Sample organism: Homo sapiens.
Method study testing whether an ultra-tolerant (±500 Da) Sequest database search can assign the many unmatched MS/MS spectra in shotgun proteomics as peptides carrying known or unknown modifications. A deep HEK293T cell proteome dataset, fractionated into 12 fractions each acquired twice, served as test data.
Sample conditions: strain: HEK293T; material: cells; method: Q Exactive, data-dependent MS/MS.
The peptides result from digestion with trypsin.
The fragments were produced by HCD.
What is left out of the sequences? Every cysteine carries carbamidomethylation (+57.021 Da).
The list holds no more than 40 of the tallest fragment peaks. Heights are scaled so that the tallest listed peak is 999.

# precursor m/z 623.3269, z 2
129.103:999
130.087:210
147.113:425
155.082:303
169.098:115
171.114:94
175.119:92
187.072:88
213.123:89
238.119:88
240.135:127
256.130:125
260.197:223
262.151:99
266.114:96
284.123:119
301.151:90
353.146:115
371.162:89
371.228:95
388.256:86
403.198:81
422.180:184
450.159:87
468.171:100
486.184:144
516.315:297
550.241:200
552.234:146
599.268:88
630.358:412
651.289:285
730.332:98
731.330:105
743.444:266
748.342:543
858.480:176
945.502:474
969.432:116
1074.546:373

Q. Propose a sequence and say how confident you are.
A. (+43.01)-KESDLNGAQIK (confident)

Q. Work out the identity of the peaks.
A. 147.11 = y1, 260.20 = y2, 388.26 = y3, 516.32 = y5, 630.36 = y6, 743.44 = y7, 945.50 = y9, 1074.55 = y10, 301.15 = b2, 730.33 = b6, 129.10 = y1-18, 130.09 = y1-17, 371.23 = y3-17, 284.12 = b2-17, 486.18 = b4-17, 599.27 = b5-17, 969.43 = b9-17
Probable second peptide in the scan: VGESNLTNGDEPTQCSR, 3+, precursor 621.94. Ions: 175.12 = y1, 262.15 = y2, 422.18 = y3, 550.24 = y4, 651.29 = y5, 748.34 = y6